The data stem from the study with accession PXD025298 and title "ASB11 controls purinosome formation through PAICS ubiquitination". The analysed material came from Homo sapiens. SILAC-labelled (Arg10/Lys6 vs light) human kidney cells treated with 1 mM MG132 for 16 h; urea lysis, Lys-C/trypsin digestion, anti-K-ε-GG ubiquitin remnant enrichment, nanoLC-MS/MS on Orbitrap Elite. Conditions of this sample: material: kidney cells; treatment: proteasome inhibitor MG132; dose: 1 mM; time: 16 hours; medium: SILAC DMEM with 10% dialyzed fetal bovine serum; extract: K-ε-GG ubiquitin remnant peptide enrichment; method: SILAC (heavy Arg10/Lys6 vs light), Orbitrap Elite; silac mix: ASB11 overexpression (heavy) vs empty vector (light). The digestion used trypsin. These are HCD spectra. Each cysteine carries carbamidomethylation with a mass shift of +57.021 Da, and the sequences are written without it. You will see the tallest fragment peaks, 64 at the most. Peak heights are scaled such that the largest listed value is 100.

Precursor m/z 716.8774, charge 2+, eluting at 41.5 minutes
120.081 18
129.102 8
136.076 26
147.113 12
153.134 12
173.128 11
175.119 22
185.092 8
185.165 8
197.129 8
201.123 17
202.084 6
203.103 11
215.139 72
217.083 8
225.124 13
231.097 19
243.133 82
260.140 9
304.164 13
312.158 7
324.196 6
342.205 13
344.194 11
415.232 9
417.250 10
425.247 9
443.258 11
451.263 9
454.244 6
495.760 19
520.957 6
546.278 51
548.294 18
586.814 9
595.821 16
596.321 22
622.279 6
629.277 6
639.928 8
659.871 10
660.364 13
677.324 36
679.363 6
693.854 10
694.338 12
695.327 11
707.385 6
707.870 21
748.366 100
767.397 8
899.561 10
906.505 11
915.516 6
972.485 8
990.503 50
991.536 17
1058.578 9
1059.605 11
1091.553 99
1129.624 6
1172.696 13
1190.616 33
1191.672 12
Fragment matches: y6 748.366, y8 1091.553, b2 243.133, a2 215.139, y8++ 546.278, y7 990.503, y5 677.324, y9 1190.616, y1 175.119, y9++ isotope 596.321, precursor-H2O++ 707.870, y7++ 495.760, y4 548.294, int VT 201.123, y9++ 595.821, y2 304.164, b2-H2O 225.124, b3 342.205, int TK[GG] 344.194, int VT-CO 173.128, b4 443.258, y3 417.250, y9-H2O++ 586.814, int TK[GG]A 415.232, b4-H2O 425.247, y7-H2O 972.485, b3-H2O 324.196, b9 1129.624
Proposed sequence: ELVTK[GG]AEMLER
Probability: 99%
Runners-up: none
Chemical formula: C60H105N17O21S | Explained intensity: 68% | Bond coverage: 9 of 10 | Source protein: Melanoma-associated antigen 4 (MAGEA4, P43358) | Species: Homo sapiens | Observed mass: 1431.740 Da | Order taken from the database: E1-L2